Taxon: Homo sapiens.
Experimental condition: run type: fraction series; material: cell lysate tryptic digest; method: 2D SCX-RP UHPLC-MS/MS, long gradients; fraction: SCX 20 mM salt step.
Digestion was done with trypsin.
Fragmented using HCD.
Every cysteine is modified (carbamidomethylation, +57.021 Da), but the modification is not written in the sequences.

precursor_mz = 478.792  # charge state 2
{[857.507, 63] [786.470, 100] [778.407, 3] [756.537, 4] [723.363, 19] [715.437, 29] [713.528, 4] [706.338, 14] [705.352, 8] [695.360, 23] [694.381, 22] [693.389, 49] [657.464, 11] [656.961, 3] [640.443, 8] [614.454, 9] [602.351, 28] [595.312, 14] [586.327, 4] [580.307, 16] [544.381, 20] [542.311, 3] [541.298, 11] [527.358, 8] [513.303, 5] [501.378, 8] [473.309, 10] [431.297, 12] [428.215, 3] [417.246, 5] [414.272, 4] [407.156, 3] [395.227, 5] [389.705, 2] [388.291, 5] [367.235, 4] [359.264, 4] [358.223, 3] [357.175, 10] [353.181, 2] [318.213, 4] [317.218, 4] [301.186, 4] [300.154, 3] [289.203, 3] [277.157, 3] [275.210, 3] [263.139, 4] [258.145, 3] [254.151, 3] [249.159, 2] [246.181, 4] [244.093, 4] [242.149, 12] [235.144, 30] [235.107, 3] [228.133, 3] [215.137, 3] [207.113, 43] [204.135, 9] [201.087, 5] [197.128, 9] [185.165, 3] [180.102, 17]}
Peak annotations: 246.181 -> y2 +VK, 359.264 -> y3 +L, 473.309 -> y4 +N, 602.351 -> y5 +Q[+0.9840], 715.437 -> y6 +L, 358.223 -> y6(2+), 786.470 -> y7 +A, 857.507 -> y8 +A, 242.149 -> b3 +VAA, 580.307 -> b6-18, 693.389 -> b7-18, 694.381 -> b7-17, 228.133 -> int(NL), 244.093 -> int(Q[+0.9840]N), 357.175 -> int(LQ[+0.9840]N), 428.215 -> int(ALQ[+0.9840]N)
ID: VAALQ[+0.9840]NLVK
Confidence in the match: very likely, 95%
Modifications: deamidation on Q5
Monoisotopic mass: 955.5702 Da
Backbone bonds with an ion: 7 of 8
Protein: Importin subunit beta-1 (KPNB1, Q14974)
Protein positions: 235-243
Taxon: Homo sapiens
Observed mass: 955.569 Da